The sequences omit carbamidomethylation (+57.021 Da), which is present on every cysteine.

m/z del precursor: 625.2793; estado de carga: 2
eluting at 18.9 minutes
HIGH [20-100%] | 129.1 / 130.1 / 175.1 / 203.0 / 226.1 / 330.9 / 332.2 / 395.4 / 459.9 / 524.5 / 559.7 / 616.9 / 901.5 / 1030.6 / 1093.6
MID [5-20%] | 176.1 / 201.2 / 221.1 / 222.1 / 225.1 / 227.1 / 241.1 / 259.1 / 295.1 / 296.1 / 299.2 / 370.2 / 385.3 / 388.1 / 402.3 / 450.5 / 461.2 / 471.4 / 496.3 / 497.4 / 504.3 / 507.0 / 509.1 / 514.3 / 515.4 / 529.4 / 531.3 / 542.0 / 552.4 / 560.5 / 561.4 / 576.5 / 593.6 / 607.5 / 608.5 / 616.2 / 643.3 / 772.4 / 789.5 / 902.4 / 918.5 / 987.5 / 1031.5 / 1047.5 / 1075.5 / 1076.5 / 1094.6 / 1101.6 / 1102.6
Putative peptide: MAEEEEEARR
Assignment confidence: 99%
Mods: none; Theoretical neutral mass: 1248.5405 Da; Precursor mass error: +2.9 ppm; Bonds covered: 8 of 9; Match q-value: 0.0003; From protein: Kinetoplast-associated protein, putative (Tb08.10K10.440, Q57YV4); Protein's organism: Trypanosoma brucei; Measured neutral mass: 1248.544 Da; Order not shown by the fragments: A8-R9
Ions assigned: 402.3 = y3, 531.3 = y4, 330.9 = y5++, 789.5 = y6, 395.4 = y6++, 918.5 = y7, 459.9 = y7++, 1047.5 = y8, 524.5 = y8++, 559.7 = y9++, 203.0 = b2, 332.2 = b3, 461.2 = b4, 1075.5 = b9, 385.3 = y3-NH3, 514.3 = y4-NH3, 643.3 = y5-NH3, 772.4 = y6-NH3, 1101.6 = y9-NH3, 175.1 = y1 or a2, 616.2 = p-H2O++, 1076.5 = b9 iso1, 1102.6 = y9-NH3 iso1

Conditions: In terms of species, the sample is from Trypanosoma brucei. The sample: strain: procyclic form 29-13; material: mitochondrial extract; extract: streptavidin pulldown of biotinylated proteins; genotype: RESC6-TurboID, RESC14 RNAi. Digestion enzyme: trypsin. Measured on Orbitrap Fusion Lumos (HCD). Fragment m/z values are accurate only to about 0.5.